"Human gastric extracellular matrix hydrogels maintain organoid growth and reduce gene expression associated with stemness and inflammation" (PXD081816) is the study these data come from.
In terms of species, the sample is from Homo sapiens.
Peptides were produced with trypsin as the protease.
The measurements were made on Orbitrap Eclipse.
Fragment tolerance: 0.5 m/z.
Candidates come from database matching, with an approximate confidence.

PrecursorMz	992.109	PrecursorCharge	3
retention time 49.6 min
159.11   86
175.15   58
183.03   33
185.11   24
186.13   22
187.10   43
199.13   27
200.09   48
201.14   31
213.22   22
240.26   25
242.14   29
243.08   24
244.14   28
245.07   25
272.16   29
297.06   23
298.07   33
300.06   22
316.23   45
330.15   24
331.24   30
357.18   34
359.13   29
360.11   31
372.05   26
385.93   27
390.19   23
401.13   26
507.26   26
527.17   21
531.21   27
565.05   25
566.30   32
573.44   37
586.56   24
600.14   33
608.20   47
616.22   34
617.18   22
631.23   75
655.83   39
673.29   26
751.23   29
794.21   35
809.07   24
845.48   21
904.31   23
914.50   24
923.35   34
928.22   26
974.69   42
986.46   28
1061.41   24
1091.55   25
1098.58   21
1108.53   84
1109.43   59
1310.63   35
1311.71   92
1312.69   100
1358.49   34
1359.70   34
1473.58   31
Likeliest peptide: AQWEDHHLQDLQDSYGQEWTFGQR
Posterior probability: 99%
Modified residues: none | Molecular formula: C131H180N38O43 | Backbone bonds with an ion: 14 of 23 | Protein's organism: Homo sapiens | Precursor neutral mass: 2973.305 Da
Interpreted peaks: 159.11 is Imm-W; 1108.53 is y9; 631.23 is b10^2; 1109.43 is y9 iso1; 175.15 is y1; 200.09 is b2; 608.20 is y5; 573.44 is b9^2; 794.21 is y6; 923.35 is y7; 1358.49 is y11; 183.03 is b2-NH3; 1473.58 is y12; 360.11 is y3; 751.23 is b12^2; 385.93 is b3; 507.26 is y4; 809.07 is b13^2; 904.31 is b7